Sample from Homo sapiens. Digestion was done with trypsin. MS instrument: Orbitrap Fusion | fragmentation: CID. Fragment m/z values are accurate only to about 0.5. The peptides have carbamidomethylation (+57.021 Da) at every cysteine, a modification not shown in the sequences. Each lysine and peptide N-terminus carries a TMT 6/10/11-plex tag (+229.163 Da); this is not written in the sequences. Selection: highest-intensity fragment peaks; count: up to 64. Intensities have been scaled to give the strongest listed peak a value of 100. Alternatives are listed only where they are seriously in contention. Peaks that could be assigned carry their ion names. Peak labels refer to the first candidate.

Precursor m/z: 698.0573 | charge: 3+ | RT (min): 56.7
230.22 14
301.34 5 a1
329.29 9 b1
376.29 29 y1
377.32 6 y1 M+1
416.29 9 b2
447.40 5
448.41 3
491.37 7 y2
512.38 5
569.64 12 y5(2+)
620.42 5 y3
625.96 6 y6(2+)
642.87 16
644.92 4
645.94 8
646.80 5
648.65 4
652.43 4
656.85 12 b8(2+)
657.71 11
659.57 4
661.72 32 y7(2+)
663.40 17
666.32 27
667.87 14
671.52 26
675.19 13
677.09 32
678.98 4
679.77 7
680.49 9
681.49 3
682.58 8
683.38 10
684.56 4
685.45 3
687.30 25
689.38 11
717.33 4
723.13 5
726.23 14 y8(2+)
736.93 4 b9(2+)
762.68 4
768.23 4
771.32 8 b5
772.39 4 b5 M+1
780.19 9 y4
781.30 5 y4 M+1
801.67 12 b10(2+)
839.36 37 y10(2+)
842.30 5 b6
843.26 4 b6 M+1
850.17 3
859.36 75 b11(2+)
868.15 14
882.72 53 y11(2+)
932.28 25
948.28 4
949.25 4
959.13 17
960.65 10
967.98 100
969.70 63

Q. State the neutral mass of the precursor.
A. That works out to 2091.150 Da: (m/z − 1.00728) × 3.

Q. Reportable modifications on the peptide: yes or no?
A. None to report.

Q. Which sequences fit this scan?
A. VSPEEAIKCEDK
Confidence: 99%

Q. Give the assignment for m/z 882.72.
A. m/z 882.72 is due to y11(2+), that is, the last 11 residues (SPEEAIKCEDK), charge 2+.

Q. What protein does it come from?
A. Eukaryotic translation initiation factor 2 subunit 1 (EIF2S1, P05198), residues 90 to 101.

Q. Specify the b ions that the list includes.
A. b1, b2, b5, b6, b8, b9, b10 and b11.

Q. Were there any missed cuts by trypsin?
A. The peptide has 1, after K8.